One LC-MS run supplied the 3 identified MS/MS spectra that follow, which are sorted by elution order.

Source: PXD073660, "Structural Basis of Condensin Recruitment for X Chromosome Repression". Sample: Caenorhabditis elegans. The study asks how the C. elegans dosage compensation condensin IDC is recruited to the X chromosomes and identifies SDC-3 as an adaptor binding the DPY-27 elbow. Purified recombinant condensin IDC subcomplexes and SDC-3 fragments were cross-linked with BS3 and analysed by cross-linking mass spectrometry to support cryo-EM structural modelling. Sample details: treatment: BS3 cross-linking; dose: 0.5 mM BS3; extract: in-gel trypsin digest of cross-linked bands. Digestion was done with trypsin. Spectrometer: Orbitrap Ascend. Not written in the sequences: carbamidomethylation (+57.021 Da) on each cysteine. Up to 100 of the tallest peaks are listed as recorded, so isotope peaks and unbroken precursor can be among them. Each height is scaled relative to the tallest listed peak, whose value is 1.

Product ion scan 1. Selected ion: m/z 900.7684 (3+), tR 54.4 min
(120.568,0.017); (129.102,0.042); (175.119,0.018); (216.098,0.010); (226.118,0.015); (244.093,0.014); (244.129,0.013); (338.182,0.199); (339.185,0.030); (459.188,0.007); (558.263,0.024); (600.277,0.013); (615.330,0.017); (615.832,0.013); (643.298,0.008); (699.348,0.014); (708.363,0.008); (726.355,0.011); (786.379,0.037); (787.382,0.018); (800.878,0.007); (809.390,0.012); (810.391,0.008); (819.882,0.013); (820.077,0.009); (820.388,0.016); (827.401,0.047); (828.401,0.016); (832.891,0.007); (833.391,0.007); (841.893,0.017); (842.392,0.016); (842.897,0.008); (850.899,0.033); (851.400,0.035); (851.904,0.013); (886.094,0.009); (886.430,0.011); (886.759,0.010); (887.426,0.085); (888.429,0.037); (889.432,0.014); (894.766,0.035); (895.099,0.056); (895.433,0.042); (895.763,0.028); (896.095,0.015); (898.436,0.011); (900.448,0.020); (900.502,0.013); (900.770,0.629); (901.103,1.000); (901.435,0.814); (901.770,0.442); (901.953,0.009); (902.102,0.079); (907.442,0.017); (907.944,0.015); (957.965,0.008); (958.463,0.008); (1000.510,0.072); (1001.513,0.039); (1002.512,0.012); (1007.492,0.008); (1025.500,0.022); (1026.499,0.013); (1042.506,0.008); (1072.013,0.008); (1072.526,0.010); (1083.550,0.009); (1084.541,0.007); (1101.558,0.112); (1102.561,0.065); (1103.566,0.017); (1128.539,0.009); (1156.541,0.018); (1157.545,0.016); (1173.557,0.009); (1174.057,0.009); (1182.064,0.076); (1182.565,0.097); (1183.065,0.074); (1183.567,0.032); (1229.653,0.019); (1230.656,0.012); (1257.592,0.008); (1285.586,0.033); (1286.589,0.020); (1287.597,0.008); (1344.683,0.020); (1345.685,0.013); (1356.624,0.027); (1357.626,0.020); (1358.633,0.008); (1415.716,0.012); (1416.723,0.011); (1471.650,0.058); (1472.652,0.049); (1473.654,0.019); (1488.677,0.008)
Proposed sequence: NETGRPATPTMEADKTLTSVFDYR (firm)
Molecular formula: C115H182N32O41S
Fragment matches:
- y1+, 175.119
- a2+, 216.098
- b2+, 244.093
- int(DK), 244.129
- y2+, 338.182
- y2+ isotope, 339.185
- int(PTME), 459.188
- b5+, 558.263
- y4+, 600.277
- y10++, 615.330
- y10++ isotope, 615.832
- b12++, 643.298
- y5+, 699.348
- y12++, 708.363
- b7+, 726.355
- y6+, 786.379
- y6+ isotope, 787.382
- b8-H2O+, 809.390
- b8-H2O+ isotope, 810.391
- b8+, 827.401
- b8+ isotope, 828.401
- b16-H2O++, 841.893
- b16-H2O++ isotope, 842.392
- b16-H2O++ 2nd isotope, 842.897
- b16++, 850.899
- b16++ isotope, 851.400
- b16++ 2nd isotope, 851.904
- y7+, 887.426
- y7+ isotope, 888.429
- y7+ 2nd isotope, 889.432
- precursor-H2O+++, 894.766
- precursor-H2O+++ isotope, 895.099
- precursor-H2O+++ 2nd isotope, 895.433
- precursor-H2O+++ 3rd isotope, 895.763
- b17-H2O++, 898.436
- precursor+++, 900.770
- precursor+++ isotope, 901.103
- precursor+++ 2nd isotope, 901.435
- precursor+++ 3rd isotope, 901.770
- b17++, 907.442
- b17++ isotope, 907.944
- b18++, 957.965
- b18++ isotope, 958.463
- y8+, 1000.510
- y8+ isotope, 1001.513
- y8+ 2nd isotope, 1002.512
- b10-H2O+, 1007.492
- b10+, 1025.500
- b10+ isotope, 1026.499
- b20-NH3++, 1042.506
- y19++, 1072.013
- y9-H2O+, 1083.550
- y9+, 1101.558
- y9+ isotope, 1102.561
- y9+ 2nd isotope, 1103.566
- b11+, 1156.541
- b11+ isotope, 1157.545
- b22-NH3++, 1173.557
- b22-NH3++ isotope, 1174.057
- b22++, 1182.064
- b22++ isotope, 1182.565
- b22++ 2nd isotope, 1183.065
- b22++ 3rd isotope, 1183.567
- y10+, 1229.653
- y10+ isotope, 1230.656
- a12+, 1257.592
- b12+, 1285.586
- b12+ isotope, 1286.589
- b12+ 2nd isotope, 1287.597
- y11+, 1344.683
- y11+ isotope, 1345.685
- b13+, 1356.624
- b13+ isotope, 1357.626
- b13+ 2nd isotope, 1358.633
- y12+, 1415.716
- y12+ isotope, 1416.723
- b14+, 1471.650
- b14+ isotope, 1472.652
- b14+ 2nd isotope, 1473.654

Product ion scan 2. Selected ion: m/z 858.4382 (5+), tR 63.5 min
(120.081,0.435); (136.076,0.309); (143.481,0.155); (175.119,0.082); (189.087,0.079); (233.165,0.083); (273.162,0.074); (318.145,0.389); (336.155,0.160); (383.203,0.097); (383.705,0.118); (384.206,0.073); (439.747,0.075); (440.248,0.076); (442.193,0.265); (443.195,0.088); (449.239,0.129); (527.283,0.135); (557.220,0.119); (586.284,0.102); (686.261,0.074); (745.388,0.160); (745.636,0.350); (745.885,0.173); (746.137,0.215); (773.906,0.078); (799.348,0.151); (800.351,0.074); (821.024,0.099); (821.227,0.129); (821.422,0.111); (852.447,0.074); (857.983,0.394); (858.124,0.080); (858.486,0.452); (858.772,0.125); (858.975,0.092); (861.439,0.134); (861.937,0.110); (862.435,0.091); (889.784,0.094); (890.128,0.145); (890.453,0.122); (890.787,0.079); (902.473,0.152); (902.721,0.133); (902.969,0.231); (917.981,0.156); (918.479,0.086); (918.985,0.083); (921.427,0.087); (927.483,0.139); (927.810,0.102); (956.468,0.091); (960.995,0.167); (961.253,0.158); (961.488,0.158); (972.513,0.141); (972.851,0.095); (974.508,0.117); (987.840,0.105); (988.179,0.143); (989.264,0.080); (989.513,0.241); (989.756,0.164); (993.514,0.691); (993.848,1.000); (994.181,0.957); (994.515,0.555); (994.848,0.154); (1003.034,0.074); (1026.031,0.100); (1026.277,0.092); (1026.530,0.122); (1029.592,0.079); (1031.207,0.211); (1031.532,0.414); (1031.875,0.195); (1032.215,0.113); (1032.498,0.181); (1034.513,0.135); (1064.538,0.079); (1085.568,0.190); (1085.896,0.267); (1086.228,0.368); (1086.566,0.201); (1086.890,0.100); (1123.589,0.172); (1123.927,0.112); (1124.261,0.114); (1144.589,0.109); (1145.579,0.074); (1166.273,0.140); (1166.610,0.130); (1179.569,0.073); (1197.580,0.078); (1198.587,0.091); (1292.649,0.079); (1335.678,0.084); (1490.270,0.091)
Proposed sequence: STFLSEQQLYLPTLGIENKPHVAFEMGLLGNSGM[Oxidation]FFKK (good)
Molecular formula: C197H303N47O56S2
Fragment matches:
- imm(F), 120.081
- imm(Y), 136.076
- b2+, 189.087
- b3-H2O+, 318.145
- b3+, 336.155
- b4+, 449.239
- y15++, 861.439
- y15++ isotope, 861.937
- y15++ 2nd isotope, 862.435
- y24+++, 889.784
- b8+, 921.427
- y25+++, 927.483
- y25+++ isotope, 927.810
- y8-H2O+, 956.468
- y27+++, 993.514
- y27+++ isotope, 993.848
- y27+++ 2nd isotope, 994.181
- y27+++ 3rd isotope, 994.515
- y28+++, 1031.207
- b9+, 1034.513
- y29+++, 1085.568
- y29+++ isotope, 1085.896
- y29+++ 2nd isotope, 1086.228
- y29+++ 3rd isotope, 1086.566
- y10+, 1144.589
- b10-H2O+, 1179.569
- b10+, 1197.580
- b10+ isotope, 1198.587
- b11-H2O+, 1292.649

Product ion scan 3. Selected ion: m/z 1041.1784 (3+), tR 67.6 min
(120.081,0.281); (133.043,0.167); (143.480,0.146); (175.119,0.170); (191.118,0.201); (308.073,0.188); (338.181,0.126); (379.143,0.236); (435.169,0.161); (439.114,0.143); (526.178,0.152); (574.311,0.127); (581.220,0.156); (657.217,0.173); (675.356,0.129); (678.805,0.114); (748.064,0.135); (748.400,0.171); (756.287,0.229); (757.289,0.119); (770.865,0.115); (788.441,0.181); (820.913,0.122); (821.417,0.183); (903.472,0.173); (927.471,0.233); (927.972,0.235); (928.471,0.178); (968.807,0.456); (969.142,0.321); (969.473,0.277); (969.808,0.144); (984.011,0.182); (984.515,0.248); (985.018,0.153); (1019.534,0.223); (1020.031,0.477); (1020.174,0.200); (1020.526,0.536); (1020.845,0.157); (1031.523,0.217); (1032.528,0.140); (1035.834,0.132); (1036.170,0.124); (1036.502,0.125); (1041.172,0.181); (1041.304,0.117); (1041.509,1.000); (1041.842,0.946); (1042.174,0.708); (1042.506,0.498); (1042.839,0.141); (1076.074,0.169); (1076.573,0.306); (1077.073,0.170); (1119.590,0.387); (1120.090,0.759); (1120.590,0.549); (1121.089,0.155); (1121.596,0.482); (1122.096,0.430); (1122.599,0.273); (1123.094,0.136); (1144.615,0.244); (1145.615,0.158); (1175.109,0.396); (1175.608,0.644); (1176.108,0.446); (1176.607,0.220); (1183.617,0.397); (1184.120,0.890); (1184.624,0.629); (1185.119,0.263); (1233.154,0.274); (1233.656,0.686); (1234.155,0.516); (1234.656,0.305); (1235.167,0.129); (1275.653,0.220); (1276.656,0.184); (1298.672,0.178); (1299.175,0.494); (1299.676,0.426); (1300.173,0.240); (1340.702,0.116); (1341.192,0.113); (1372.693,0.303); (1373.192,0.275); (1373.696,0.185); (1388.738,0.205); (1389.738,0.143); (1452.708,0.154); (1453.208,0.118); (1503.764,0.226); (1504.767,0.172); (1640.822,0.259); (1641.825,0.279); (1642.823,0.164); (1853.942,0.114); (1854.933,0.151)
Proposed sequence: AFCM[Oxidation]MVQSLAINVHDLMLQDITHVYR (firm)
Molecular formula: C136H217N37O39S4
Fragment matches:
- imm(F), 120.081
- imm(C(cam)), 133.043
- y1+, 175.119
- a2+, 191.118
- int(CM[Oxidation]), 308.073
- y2+, 338.181
- b3+, 379.143
- int(CM[Oxidation]M), 439.114
- b4+, 526.178
- y4+, 574.311
- b5+, 657.217
- y5+, 675.356
- b6+, 756.287
- b6+ isotope, 757.289
- y6+, 788.441
- y13++, 820.913
- y13++ isotope, 821.417
- y7+, 903.472
- y15++, 927.471
- y15++ isotope, 927.972
- y15++ 2nd isotope, 928.471
- y16++, 984.011
- y16++ isotope, 984.515
- y16++ 2nd isotope, 985.018
- y17++, 1019.534
- y17++ isotope, 1020.031
- y17++ 2nd isotope, 1020.526
- y8+, 1031.523
- y8+ isotope, 1032.528
- precursor+++, 1041.172
- y18++, 1076.074
- y18++ isotope, 1076.573
- y18++ 2nd isotope, 1077.073
- y19++, 1119.590
- y19++ isotope, 1120.090
- y19++ 2nd isotope, 1120.590
- y19++ 3rd isotope, 1121.089
- y9+, 1144.615
- y9+ isotope, 1145.615
- y20-NH3++, 1175.109
- y20-NH3++ isotope, 1175.608
- y20-NH3++ 2nd isotope, 1176.108
- y20-NH3++ 3rd isotope, 1176.607
- y20++, 1183.617
- y20++ isotope, 1184.120
- y20++ 2nd isotope, 1184.624
- y20++ 3rd isotope, 1185.119
- y21++, 1233.154
- y21++ isotope, 1233.656
- y21++ 2nd isotope, 1234.155
- y21++ 3rd isotope, 1234.656
- y10+, 1275.653
- y10+ isotope, 1276.656
- y22++, 1298.672
- y22++ isotope, 1299.175
- y22++ 2nd isotope, 1299.676
- y22++ 3rd isotope, 1300.173
- y11+, 1388.738
- y11+ isotope, 1389.738
- y12+, 1503.764
- y12+ isotope, 1504.767
- y13+, 1640.822
- y13+ isotope, 1641.825
- y13+ 2nd isotope, 1642.823
- y15+, 1853.942
- y15+ isotope, 1854.933